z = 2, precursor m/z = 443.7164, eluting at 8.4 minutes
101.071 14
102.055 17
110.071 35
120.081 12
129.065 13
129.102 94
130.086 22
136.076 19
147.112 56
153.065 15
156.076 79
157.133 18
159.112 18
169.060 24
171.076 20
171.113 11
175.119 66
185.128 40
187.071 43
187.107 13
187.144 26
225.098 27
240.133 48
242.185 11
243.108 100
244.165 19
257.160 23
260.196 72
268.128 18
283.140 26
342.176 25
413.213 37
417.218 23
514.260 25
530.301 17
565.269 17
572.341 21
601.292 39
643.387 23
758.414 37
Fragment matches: y2 = 243.108, y1 = 156.076, b2 = 187.071, y6 = 601.292, y4 = 413.213, H immonium = 110.071, y2-18 = 225.098, y5 = 514.260, y3 = 342.176, b2-18 = 169.060, b3-18 = 268.128, a1 = 102.055
Suggested sequence: EGVSTAVSH
Est. probability: 0.99
Formula: C36H59N11O15 | Calculated monoisotopic mass: 885.4192 Da | Error: -1.1 ppm | Intensity explained: 37% | Cleavages seen: 7 of 8 | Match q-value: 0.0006 | Measured neutral mass: 885.418 Da

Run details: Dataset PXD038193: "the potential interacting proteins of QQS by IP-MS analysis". Sample organism: Arabidopsis thaliana. The sample: material: anthers; time: flower stage 12-15; genotype: wild type; extract: anti-FLAG immunoprecipitation. Digest: trypsin. Spectra were acquired by HCD fragmentation; the instrument was LTQ.